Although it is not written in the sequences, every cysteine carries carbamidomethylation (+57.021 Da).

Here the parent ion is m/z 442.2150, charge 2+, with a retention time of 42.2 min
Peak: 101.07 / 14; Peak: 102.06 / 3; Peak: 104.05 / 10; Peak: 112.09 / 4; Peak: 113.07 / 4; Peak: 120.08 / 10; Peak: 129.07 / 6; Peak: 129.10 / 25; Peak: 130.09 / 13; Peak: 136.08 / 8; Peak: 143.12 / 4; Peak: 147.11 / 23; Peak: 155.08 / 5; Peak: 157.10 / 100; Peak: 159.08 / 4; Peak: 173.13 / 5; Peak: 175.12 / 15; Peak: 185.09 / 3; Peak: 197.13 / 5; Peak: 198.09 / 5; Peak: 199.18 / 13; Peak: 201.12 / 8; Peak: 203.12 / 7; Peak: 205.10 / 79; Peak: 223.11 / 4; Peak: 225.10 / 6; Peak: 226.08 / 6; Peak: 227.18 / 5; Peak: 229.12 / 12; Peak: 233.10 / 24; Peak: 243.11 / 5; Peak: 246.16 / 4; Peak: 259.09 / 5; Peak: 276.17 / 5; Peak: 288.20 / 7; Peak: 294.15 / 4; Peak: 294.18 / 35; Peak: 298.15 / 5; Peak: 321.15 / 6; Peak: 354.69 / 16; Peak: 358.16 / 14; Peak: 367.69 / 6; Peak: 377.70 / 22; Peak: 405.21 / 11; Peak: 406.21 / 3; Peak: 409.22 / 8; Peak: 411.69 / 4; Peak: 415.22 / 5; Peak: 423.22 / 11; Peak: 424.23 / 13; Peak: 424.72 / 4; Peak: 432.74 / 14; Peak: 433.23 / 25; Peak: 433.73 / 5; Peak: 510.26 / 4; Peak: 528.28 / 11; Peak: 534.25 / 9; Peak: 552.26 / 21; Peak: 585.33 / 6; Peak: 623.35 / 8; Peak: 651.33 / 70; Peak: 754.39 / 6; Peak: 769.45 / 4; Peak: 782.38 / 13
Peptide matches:
1. TMVEEFK | 99%
PTMs: none
Molecular formula: C39H62N8O13S
Calculated mass: 882.4157 Da
Mass error: -0.3 ppm
Intensity explained: 49%
Backbone bonds with an ion: 6 of 6
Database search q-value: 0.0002
Protein: TOG domain-containing protein (AXG93_1440s1130, A0A176W1X6)
Neutral mass: 882.415 Da
Assignments:
102.06: immonium E
104.05: immonium M
120.08: immonium F
129.10: y1-H2O
130.09: y1-NH3
147.11: y1
201.12: internal VE-CO
205.10: a2
229.12: internal VE
233.10: b2
259.09: internal EE
276.17: y2-H2O
294.18: y2
358.16: internal VEE
405.21: y3-H2O
423.22: y3
534.25: y4-H2O
552.26: y4
651.33: y5
782.38: y6

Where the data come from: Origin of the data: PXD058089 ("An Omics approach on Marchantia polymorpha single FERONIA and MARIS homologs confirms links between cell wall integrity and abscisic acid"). Taxon: Marchantia polymorpha. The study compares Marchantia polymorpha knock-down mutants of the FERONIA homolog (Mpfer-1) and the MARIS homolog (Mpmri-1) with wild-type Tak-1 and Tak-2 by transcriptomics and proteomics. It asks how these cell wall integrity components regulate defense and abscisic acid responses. The sample: run type: fraction series; material: thallus with rhizoids; pooled conditions: Tak-1, Tak-2, Mpfer-1, Mpmri-1; extract: strong cation exchange fractionation; fraction: SCX fraction 6. Proteins were digested with trypsin. MS instrument: Q Exactive Plus | fragmentation: HCD.